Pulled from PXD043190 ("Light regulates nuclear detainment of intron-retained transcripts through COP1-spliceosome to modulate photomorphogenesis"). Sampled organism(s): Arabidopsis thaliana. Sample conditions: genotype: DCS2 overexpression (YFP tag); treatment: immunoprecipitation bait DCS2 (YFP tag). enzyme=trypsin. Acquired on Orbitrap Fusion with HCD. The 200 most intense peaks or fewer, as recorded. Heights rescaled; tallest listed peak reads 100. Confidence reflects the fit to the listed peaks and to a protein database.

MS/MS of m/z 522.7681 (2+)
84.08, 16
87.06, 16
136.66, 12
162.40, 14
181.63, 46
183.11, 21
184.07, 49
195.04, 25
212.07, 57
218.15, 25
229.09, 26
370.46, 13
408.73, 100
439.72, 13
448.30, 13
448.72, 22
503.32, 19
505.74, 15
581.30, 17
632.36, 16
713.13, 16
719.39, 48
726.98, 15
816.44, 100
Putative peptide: NNPSEATIAK (confidence 99%)
Modified residues: none; Molecular formula: C43H73N13O17; Calculated mass: 1043.5247 Da; Cleavages seen: 5 of 9; Measured neutral mass: 1043.522 Da; Order not fixed by the main ion series: A6-I8, A9-K10
Explained peaks: 84.08 = K-NH3 immonium, 87.06 = a1, 212.07 = b2-NH3, 218.15 = y2, 229.09 = b2, 408.73 = y8^2+, 503.32 = y5, 632.36 = y6, 719.39 = y7, 816.44 = y8